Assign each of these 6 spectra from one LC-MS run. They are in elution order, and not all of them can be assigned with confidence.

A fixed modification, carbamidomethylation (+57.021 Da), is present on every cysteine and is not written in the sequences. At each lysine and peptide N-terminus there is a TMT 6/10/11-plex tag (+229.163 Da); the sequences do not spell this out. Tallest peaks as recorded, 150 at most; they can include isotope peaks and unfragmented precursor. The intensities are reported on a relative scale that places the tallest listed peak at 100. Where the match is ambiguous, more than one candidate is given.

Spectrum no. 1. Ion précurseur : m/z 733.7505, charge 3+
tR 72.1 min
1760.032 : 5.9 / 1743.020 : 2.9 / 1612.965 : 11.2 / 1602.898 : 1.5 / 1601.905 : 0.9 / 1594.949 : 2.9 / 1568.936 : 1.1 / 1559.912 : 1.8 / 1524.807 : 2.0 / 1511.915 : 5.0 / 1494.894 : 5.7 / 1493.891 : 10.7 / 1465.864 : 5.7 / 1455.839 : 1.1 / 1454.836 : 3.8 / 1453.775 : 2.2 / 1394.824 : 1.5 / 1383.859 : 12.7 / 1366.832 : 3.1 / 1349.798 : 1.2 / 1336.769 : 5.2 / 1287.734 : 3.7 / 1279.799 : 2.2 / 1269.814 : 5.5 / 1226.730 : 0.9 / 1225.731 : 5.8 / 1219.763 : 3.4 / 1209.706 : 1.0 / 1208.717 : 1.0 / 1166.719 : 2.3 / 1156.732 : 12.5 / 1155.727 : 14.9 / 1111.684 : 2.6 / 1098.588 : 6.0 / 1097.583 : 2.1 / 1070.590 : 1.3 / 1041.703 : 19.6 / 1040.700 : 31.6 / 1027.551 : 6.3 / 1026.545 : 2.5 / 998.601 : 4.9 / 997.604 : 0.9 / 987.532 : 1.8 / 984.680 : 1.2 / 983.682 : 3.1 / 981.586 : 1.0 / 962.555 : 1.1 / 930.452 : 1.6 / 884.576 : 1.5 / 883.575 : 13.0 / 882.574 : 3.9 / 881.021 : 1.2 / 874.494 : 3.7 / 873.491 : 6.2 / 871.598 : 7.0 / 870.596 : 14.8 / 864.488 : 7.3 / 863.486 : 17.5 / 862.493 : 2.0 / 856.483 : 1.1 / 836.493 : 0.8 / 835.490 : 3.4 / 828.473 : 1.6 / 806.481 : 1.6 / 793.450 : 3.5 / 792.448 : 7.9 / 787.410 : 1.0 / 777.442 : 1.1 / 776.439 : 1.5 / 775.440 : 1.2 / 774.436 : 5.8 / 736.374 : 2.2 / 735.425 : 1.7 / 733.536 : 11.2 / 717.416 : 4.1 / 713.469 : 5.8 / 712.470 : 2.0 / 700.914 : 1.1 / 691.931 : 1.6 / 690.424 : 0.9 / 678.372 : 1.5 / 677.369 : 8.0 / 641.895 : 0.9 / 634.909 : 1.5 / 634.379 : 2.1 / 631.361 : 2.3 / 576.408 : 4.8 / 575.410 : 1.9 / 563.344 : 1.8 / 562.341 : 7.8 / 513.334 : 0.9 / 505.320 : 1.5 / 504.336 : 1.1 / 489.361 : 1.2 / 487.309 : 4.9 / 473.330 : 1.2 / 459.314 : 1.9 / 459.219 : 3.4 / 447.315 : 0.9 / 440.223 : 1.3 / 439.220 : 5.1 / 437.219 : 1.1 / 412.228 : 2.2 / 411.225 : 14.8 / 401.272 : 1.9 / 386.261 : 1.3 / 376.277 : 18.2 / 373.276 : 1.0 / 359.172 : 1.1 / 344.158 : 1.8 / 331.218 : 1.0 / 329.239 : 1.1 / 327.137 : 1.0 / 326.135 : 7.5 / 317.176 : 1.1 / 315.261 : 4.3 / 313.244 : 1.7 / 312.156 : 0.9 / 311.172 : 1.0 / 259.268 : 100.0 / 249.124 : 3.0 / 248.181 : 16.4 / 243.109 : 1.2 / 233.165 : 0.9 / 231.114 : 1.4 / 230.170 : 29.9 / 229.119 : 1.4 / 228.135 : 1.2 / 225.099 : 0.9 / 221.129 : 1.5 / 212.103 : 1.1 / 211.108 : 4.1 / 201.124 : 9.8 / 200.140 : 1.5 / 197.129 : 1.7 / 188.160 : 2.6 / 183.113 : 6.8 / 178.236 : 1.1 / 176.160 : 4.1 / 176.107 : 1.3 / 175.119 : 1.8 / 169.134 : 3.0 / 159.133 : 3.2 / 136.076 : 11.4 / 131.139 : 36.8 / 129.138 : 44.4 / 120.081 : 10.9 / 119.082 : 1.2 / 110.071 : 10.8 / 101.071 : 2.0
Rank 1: TGVFTGAYAINPVN(deam)GEK as its M+2 isotope, fairly high, 90%
Species: Bacillus subtilis
Peak identities: 120.081 = imm F, 129.138 = reporter ion, 131.139 = reporter ion, 136.076 = imm Y, 230.170 = intact tag, 331.218 = b1, 376.277 = y1, 459.314 = a3, 487.309 = b3, 505.320 = y2, 562.341 = y3, 563.344 = y3 iso1, 634.379 = b4, 677.369 = y4, 678.372 = y4 iso1, 717.416 = b5-H2O, 735.425 = b5, 774.436 = b6-H2O, 775.440 = b6-H2O iso1, 776.439 = y5, 777.442 = y5 iso1, 792.448 = b6, 793.450 = b6 iso1, 835.490 = a7, 836.493 = a7 iso1, 863.486 = b7, 864.488 = b7 iso1, 873.491 = y6, 874.494 = y6 iso1, 987.532 = y7, 1026.545 = b8, 1027.551 = b8 iso1, 1097.583 = b9, 1098.588 = b9 iso1

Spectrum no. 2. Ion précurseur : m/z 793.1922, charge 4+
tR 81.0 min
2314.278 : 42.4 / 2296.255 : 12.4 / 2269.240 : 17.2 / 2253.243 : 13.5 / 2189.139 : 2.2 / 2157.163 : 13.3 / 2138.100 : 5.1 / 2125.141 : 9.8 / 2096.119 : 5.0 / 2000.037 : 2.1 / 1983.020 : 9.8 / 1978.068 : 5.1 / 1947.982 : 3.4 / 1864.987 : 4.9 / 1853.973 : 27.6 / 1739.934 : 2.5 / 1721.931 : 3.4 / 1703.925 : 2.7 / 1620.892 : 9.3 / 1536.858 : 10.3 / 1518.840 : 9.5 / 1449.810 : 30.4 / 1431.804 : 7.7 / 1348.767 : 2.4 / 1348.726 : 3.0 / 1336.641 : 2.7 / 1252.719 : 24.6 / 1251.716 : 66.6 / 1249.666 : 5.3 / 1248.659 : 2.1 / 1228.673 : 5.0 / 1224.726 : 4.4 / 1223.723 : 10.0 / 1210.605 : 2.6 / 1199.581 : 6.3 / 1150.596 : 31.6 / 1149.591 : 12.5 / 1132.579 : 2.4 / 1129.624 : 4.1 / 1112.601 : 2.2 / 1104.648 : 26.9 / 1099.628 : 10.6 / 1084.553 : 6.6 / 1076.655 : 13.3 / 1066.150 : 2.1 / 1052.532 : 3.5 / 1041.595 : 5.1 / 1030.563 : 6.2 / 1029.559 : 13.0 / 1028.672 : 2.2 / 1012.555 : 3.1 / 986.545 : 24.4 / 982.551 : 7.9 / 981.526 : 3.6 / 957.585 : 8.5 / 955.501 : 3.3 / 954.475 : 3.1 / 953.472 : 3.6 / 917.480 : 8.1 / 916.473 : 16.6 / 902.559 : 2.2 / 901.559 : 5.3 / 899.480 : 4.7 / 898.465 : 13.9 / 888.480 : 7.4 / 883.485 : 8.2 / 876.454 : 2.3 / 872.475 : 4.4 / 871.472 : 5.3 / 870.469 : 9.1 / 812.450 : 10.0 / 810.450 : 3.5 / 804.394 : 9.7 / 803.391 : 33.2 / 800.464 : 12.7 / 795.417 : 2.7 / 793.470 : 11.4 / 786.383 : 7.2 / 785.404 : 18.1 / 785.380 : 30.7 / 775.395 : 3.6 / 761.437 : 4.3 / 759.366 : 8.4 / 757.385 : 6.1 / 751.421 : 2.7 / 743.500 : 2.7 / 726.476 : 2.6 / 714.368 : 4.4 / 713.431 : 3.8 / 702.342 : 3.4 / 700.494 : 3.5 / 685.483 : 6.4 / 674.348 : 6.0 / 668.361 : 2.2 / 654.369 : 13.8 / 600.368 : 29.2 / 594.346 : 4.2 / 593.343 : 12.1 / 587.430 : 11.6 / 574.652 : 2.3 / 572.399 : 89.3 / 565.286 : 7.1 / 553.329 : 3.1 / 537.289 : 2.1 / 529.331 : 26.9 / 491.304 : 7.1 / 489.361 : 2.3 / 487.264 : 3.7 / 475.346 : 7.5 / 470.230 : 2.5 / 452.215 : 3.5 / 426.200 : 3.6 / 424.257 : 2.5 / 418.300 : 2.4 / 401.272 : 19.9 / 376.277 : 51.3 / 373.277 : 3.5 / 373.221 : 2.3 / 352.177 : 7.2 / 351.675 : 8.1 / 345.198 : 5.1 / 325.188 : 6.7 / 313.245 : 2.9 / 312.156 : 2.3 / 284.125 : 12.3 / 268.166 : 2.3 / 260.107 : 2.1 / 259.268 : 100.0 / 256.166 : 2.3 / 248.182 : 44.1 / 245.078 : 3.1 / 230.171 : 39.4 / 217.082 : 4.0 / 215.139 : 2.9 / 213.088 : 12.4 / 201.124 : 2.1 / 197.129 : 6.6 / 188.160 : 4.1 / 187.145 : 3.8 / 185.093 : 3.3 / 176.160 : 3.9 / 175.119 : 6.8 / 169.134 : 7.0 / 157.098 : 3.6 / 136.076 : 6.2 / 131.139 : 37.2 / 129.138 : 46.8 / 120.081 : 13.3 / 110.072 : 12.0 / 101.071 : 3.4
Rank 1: KPGESFFPTSTTDEATLTDIPVK as its M+1 isotope, high, 99%
Species: Bacillus subtilis
Peak identities: 120.081 = imm F, 129.138 = reporter ion, 131.139 = reporter ion, 230.171 = intact tag, 284.125 = int. PGE, 376.277 = y1, 475.346 = y2, 572.399 = y3, 587.430 = b1, 685.483 = y4, 810.450 = b11-H2O²⁺, 901.559 = y6, 902.559 = y6 iso1, 957.585 = b5, 1076.655 = a6, 1104.648 = b6, 1223.723 = a7, 1224.726 = a7 iso1, 1251.716 = b7, 1252.719 = b7 iso1, 1348.767 = b8, 1431.804 = b9-H2O, 1449.810 = b9, 1518.840 = b10-H2O, 1536.858 = b10, 1721.931 = b12-NH3, 1853.973 = b13, 1983.020 = b14

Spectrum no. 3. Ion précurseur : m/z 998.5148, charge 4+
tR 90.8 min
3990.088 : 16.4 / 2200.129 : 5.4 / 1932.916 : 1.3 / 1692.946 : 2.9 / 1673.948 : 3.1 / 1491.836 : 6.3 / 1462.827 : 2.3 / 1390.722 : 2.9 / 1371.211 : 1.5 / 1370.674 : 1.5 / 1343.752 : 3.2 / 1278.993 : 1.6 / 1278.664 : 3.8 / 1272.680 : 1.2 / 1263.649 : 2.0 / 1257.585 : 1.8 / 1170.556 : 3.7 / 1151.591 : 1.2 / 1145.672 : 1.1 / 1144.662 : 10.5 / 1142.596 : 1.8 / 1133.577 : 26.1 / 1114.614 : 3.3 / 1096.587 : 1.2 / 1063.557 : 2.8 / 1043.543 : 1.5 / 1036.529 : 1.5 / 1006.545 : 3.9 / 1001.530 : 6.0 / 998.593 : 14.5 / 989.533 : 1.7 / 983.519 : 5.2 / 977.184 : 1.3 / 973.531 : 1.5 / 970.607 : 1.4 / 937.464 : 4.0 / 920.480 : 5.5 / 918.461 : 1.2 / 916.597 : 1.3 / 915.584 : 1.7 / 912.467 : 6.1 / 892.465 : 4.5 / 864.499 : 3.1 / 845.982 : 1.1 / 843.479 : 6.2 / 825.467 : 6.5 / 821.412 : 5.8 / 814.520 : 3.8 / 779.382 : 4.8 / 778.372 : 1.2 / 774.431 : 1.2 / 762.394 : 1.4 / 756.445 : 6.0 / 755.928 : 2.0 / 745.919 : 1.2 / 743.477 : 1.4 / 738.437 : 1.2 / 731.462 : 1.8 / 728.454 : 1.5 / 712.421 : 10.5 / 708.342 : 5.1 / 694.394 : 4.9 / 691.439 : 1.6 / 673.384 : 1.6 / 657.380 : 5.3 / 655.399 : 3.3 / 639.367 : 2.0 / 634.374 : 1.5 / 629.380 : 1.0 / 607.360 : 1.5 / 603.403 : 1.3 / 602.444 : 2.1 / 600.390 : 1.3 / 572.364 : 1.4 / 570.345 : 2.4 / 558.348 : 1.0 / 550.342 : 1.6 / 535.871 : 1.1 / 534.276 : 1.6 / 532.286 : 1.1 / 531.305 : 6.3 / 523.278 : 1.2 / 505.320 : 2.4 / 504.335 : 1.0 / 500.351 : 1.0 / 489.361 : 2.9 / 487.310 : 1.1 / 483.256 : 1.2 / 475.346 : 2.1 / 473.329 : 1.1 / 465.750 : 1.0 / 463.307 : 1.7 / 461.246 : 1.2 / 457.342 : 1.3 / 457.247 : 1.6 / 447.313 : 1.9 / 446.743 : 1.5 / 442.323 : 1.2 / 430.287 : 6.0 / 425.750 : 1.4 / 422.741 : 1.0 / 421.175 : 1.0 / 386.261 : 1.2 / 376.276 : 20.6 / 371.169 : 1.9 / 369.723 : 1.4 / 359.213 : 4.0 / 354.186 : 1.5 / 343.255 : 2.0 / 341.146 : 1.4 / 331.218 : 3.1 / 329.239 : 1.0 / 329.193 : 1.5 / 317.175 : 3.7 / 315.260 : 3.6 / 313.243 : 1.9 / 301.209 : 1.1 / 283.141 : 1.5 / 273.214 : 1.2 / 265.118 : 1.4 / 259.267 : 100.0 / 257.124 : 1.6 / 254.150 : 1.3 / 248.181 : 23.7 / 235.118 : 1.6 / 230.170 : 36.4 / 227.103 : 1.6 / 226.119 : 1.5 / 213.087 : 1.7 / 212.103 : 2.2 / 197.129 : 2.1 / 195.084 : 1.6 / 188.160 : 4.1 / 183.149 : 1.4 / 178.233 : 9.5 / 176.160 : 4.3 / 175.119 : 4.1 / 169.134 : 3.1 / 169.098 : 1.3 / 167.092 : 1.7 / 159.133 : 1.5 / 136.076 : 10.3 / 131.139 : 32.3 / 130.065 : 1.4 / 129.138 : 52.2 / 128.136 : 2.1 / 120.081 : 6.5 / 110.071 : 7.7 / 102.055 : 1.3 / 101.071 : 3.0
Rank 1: TVPQGMSALLAFNPDQEAEANEANM(ox)LSAIQQVK as its M+1 isotope, medium, 65% / TVPQGMSALLAFN(deam)PDQEAEANEANM(ox)LSAIQQVK, very low, 5% / TVPQGMSALLAFNPDQEAEANEAN(deam)M(ox)LSAIQQVK, very low, 5% / TVPQGMSALLAFNPDQEAEAN(deam)EANM(ox)LSAIQQVK, very low, 5%
Either deamidation, or the instrument picked a heavier isotope.
Species: Bacillus subtilis
Peak identities, taking the likeliest candidate: 101.071 = imm Q, 102.055 = imm E, 120.081 = imm F, 128.136 = reporter ion, 129.138 = reporter ion, 131.139 = reporter ion, 230.170 = intact tag, 331.218 = b1, 376.276 = y1, 430.287 = b2, 475.346 = y2, 558.348 = y8²⁺, 603.403 = y3, 655.399 = b4, 712.421 = b5, 731.462 = y4, 915.584 = y6, 973.531 = a8, 983.519 = b8-H2O, 1001.530 = b8, 1114.614 = b9

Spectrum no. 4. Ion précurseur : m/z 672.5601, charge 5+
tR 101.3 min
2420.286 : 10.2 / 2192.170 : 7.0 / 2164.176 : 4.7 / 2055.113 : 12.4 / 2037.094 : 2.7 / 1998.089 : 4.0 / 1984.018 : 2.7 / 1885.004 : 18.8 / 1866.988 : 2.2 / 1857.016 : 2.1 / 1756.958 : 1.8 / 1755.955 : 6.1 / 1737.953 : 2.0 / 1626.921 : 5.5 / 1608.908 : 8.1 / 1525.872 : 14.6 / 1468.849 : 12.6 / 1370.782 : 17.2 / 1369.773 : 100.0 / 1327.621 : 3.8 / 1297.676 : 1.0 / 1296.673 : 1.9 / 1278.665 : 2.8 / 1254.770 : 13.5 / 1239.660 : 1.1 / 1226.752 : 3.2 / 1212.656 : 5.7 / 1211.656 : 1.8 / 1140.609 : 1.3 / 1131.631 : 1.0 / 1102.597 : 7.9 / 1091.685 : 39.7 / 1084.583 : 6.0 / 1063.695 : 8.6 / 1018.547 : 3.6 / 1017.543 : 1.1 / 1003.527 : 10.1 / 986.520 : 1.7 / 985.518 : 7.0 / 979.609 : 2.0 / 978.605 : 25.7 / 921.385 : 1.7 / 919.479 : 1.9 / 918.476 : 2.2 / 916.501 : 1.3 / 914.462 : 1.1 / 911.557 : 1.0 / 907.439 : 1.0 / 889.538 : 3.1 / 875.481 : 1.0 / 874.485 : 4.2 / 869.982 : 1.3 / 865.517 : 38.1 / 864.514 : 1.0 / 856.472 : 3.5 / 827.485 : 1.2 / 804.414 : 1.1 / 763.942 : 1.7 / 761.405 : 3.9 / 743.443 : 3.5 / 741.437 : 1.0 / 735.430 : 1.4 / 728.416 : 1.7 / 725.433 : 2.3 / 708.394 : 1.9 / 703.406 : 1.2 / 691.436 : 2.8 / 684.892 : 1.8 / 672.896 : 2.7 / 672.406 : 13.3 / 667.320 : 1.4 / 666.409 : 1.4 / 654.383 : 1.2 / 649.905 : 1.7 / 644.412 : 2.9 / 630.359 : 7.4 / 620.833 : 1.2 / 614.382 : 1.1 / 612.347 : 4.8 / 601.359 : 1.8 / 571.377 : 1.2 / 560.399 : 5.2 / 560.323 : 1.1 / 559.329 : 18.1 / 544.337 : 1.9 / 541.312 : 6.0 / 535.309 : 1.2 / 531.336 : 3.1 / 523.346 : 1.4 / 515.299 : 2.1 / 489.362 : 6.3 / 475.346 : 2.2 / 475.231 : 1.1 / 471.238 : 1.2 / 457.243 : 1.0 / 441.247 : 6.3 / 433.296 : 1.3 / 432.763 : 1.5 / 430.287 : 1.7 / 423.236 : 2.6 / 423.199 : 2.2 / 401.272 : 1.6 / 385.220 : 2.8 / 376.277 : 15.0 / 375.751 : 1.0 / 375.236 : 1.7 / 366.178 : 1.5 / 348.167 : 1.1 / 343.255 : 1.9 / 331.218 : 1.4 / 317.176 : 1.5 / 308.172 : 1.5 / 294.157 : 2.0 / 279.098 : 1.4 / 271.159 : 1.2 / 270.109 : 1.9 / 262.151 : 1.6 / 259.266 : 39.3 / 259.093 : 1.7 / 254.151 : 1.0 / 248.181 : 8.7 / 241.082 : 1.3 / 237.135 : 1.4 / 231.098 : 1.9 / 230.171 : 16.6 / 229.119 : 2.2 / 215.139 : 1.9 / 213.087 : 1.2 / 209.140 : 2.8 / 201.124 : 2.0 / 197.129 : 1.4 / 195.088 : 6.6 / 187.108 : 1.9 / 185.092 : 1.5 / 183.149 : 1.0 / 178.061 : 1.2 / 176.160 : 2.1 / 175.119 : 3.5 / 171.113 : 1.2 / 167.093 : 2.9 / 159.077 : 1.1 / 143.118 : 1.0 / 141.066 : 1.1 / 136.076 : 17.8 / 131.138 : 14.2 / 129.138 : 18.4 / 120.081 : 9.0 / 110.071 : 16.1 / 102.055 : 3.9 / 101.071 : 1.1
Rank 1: YKDLLYDVGTEEIGHVEM(ox)LATMISR as its M+1 isotope, medium, 65% / YKDLLYDVGTEEIGHVEMLATM(ox)ISR as its M+1 isotope, very low, 30%
Localization is not certain.
Species: Bacillus subtilis
Peak identities, taking the likeliest candidate: 102.055 = imm E, 110.071 = imm H, 129.138 = reporter ion, 131.138 = reporter ion, 136.076 = imm Y, 141.066 = int. GT-H2O, 143.118 = int. IG-CO, 159.077 = int. GT, 167.093 = int. GH-CO, 171.113 = int. IG, 175.119 = y1, 195.088 = int. GH, 201.124 = int. IS, 209.140 = int. HV-CO, 213.087 = int. TE-H2O, 229.119 = int. DL, 230.171 = intact tag, 231.098 = int. TE, 237.135 = int. HV, 241.082 = int. EE-H2O, 259.093 = int. EE, 262.151 = y2, 279.098 = int. YD, 294.157 = int. GHV, 308.172 = int. IGH, 348.167 = int. HVE-H2O, 366.178 = int. HVE, 375.236 = y3, 375.751 = b2²⁺, 423.199 = int. GHVE, 865.517 = b3, 874.485 = y8-CH4SO, 875.481 = y8-CH4SO iso1, 978.605 = b4, 979.609 = b4 iso1, 1003.527 = y9-CH4SO, 1063.695 = a5, 1091.685 = b5, 1102.597 = y10-CH4SO, 1239.660 = y11-CH4SO, 1296.673 = y12-CH4SO, 1297.676 = y12-CH4SO iso1, 1369.773 = b7, 1370.782 = b7 iso1, 1468.849 = b8, 1525.872 = b9, 1608.908 = b10-H2O, 1626.921 = b10, 1737.953 = b11-H2O, 1755.955 = b11, 1756.958 = b11 iso1, 1857.016 = a12, 1866.988 = b12-H2O, 1885.004 = b12, 1998.089 = b13, 2037.094 = b14-H2O, 2055.113 = b14, 2164.176 = a15, 2192.170 = b15, 2420.286 = b17

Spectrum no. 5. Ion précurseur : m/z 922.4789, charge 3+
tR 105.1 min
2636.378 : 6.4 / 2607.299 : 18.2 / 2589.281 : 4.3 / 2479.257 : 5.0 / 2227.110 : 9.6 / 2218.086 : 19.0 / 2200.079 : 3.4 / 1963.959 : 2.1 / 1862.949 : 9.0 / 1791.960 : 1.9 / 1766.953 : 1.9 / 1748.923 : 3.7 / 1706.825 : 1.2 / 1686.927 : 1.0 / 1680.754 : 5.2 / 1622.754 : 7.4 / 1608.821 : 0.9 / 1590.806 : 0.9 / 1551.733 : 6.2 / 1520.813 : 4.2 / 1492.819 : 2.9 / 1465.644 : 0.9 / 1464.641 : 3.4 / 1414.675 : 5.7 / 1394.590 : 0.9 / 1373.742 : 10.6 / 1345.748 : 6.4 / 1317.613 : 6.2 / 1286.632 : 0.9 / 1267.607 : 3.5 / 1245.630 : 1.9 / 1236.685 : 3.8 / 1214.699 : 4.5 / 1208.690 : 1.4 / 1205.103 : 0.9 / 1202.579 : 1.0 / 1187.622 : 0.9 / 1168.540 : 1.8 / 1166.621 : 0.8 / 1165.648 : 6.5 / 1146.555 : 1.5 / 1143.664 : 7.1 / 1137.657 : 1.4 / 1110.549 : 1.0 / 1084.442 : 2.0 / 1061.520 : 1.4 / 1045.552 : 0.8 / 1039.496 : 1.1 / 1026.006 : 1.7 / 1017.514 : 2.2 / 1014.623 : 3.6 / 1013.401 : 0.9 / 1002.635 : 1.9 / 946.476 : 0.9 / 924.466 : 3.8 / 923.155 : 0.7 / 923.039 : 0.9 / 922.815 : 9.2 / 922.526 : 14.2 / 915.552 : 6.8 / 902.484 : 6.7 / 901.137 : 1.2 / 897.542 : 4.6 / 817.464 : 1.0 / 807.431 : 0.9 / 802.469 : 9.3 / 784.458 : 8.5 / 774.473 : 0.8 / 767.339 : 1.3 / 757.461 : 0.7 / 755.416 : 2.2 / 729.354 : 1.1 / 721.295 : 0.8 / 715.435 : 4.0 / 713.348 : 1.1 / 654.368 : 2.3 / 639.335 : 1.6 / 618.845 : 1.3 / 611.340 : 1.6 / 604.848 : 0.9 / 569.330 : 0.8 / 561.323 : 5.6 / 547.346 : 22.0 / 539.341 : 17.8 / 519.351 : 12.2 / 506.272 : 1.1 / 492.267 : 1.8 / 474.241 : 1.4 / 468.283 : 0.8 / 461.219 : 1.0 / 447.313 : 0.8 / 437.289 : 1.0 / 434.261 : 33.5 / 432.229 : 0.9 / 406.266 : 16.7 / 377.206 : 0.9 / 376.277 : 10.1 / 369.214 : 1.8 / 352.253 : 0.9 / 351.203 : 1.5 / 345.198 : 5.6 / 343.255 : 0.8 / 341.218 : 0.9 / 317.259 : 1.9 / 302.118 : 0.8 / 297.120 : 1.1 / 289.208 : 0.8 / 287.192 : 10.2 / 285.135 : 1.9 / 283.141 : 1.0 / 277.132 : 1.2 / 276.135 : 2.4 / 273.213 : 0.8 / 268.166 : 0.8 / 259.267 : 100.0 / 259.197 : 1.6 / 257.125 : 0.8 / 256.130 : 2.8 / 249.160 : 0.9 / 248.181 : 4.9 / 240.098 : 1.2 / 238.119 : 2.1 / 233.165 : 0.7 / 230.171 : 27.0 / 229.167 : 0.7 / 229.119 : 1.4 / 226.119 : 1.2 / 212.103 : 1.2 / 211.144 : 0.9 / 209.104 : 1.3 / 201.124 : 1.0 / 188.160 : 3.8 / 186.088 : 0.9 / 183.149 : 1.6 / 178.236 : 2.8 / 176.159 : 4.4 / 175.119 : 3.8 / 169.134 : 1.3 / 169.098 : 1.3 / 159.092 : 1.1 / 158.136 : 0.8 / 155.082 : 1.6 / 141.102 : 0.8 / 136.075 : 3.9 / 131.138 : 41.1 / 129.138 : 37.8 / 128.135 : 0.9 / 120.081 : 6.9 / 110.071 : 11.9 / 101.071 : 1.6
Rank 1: GFIPASLVEAHFVEDFTDYK, carrying a sodium ion in place of a proton (+21.982 Da) at an undetermined site, fairly high, 90%
Species: Bacillus subtilis
Peak identities: 110.071 = imm H, 120.081 = imm F, 128.135 = reporter ion, 129.138 = reporter ion, 131.138 = reporter ion, 136.075 = imm Y, 141.102 = int. PA-CO, 169.098 = int. PA, 183.149 = int. IP-CO, 201.124 = int. SL, 209.104 = int. AH, 211.144 = int. IP, 229.119 = int. VE, 230.171 = intact tag, 238.119 = int. PAS-H2O, 256.130 = int. PAS, 259.197 = a1, 285.135 = int. HF, 287.192 = b1, 369.214 = int. IPAS, 376.277 = y1, 406.266 = a2, 434.261 = b2, 468.283 = int. PASLV, 519.351 = a3, 539.341 = y2, 547.346 = b3, 654.368 = y3, 715.435 = b5, 755.416 = y4, 774.473 = a6, 784.458 = b6-H2O, 802.469 = b6, 897.542 = b7-H2O, 902.484 = y5, 915.552 = b7, 1014.623 = b8, 1017.514 = y6, 1026.006 = y15²⁺, 1061.520 = y16²⁺, 1143.664 = b9, 1168.540 = y7, 1214.699 = b10, 1267.607 = y8, 1414.675 = y9, 1551.733 = y10, 1748.923 = b14, 1963.959 = y14, 2227.110 = b18, 2479.257 = y19

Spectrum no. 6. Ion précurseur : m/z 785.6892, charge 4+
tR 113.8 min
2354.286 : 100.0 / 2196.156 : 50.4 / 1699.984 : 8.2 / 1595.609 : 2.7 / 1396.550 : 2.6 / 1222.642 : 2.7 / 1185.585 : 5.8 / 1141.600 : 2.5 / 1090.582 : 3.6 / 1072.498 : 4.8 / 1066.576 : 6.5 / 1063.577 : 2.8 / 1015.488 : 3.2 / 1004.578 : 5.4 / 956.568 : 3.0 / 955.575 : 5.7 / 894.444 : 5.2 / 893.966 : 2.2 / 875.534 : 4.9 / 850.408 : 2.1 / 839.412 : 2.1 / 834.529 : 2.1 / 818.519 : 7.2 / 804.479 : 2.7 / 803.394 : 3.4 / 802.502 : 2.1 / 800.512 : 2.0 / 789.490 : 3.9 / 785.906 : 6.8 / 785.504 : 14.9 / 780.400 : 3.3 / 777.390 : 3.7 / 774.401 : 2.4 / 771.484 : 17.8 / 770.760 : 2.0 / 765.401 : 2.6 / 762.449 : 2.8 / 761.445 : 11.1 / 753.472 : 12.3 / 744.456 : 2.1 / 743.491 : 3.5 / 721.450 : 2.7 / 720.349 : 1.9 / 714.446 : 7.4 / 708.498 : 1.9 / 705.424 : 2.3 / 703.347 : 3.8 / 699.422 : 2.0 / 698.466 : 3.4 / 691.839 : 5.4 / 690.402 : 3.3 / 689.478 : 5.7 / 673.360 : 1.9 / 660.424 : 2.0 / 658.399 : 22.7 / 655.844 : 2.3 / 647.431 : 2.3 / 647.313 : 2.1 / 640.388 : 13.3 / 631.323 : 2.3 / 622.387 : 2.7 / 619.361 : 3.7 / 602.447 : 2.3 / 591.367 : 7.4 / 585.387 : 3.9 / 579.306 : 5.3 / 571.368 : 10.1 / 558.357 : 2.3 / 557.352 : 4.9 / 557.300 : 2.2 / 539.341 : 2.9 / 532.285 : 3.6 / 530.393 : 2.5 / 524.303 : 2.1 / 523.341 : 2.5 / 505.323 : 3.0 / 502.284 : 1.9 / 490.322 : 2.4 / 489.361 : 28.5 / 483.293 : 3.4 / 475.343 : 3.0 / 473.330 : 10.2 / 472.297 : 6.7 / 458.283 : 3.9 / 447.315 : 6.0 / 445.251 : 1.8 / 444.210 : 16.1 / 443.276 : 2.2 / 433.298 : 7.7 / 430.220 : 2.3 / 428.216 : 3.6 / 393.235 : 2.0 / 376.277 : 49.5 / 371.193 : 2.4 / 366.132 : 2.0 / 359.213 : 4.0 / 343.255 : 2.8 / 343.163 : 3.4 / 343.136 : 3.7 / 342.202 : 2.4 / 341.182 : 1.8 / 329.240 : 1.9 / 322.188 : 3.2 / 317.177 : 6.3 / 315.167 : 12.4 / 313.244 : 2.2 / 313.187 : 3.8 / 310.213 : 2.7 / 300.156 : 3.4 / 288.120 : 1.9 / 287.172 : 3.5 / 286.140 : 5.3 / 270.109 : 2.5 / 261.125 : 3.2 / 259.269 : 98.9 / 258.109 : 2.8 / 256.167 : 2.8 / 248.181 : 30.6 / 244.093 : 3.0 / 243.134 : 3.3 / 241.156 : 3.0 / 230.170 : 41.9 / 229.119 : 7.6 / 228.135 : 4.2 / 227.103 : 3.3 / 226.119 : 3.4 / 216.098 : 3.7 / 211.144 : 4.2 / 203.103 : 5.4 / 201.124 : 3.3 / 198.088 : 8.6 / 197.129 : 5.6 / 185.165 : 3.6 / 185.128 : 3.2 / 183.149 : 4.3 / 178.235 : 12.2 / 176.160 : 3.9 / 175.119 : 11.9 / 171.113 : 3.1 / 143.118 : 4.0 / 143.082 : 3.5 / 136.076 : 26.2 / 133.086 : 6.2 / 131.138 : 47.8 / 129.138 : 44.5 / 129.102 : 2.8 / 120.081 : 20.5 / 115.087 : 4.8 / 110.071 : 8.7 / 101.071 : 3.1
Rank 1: ELVSIPSPTGNTYEVINYIESLLK as its M+2 isotope, low, 40% / ELVSIPSPTGN(deam)TYEVINYIESLLK as its M+1 isotope, very low, 25% / ELVSIPSPTGNTYEVIN(deam)YIESLLK as its M+1 isotope, very low, 25%
Either deamidation, or the instrument picked a heavier isotope.
Species: Bacillus subtilis
Peak identities, taking the likeliest candidate: 129.138 = reporter ion, 131.138 = reporter ion, 136.076 = imm Y, 230.170 = intact tag, 286.140 = int. SPT, 342.202 = int. EVI, 343.163 = int. SPTG, 359.213 = b1, 376.277 = y1, 472.297 = b2, 489.361 = y2, 571.368 = b3, 602.447 = y3, 640.388 = b4-H2O, 658.399 = b4, 689.478 = y4, 743.491 = a5, 753.472 = b5-H2O, 771.484 = b5, 800.512 = y5-H2O, 818.519 = y5, 955.575 = b7

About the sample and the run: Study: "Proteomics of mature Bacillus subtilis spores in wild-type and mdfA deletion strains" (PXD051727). Species: Bacillus subtilis PY79. The proteins had been digested by trypsin. Instrument for these spectra: Orbitrap Fusion.